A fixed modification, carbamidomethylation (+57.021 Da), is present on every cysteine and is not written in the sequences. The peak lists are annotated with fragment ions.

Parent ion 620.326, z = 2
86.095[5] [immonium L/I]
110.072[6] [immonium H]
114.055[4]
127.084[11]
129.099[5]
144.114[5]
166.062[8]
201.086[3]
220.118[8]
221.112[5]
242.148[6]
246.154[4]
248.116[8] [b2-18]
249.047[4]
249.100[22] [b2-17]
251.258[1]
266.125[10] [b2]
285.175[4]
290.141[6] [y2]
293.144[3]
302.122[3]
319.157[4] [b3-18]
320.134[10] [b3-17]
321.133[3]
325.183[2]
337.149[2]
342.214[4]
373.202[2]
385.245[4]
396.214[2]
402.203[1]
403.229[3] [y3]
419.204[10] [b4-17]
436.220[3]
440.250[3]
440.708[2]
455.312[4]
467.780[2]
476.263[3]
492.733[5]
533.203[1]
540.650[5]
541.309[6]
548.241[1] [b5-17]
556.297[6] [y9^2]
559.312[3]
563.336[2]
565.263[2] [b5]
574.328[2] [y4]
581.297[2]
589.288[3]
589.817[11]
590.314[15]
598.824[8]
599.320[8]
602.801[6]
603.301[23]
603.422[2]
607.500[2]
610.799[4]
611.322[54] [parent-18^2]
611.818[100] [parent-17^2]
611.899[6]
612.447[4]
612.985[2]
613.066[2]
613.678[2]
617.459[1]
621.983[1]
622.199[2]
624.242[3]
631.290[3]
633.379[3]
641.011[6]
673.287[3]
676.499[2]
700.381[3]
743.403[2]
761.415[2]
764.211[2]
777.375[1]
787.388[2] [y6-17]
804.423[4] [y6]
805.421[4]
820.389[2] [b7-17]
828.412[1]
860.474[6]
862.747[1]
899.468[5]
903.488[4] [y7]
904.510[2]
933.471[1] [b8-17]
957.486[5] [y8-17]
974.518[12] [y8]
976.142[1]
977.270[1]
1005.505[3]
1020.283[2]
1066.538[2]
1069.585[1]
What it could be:
1) QHAVETK(carb)LDR, 0.90
PTMs: carbamylation on K7
Formula: C51H86N18O18
Monoisotopic mass: 1238.6367 Da
Intensity explained: 48%
Backbone bonds with an ion: 8 of 9
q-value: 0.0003
From protein: Poly(3-hydroxyalkanoate) polymerase subunit PhaE (phaE, I3R9Z3)
Position in protein: 164-173
Taxon: Haloferax mediterranei
Precursor neutral mass: 1238.637 Da
Order not fixed by the main ion series: D9-R10

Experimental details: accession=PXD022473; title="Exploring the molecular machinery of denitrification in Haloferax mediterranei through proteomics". Sample source (organism): Haloferax mediterranei ATCC 33500. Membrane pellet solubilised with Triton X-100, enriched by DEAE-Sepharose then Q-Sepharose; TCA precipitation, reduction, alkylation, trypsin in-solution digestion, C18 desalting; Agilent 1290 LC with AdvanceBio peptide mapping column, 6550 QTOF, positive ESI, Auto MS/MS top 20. Conditions of this sample: strain: R-4 (ATCC 33500); material: membrane fraction (detergent micelles); genotype: wild type; treatment: anaerobic with 50 mM nitrate (denitrifying); time: 6 days anaerobic incubation; medium: 20% salt water with 0.5% yeast extract; extract: Triton X-100 solubilised membrane proteins; method: reversed-phase peptide LC, positive ESI QTOF, Auto MS/MS. Proteins were cut into peptides with trypsin. Fragmented by CID.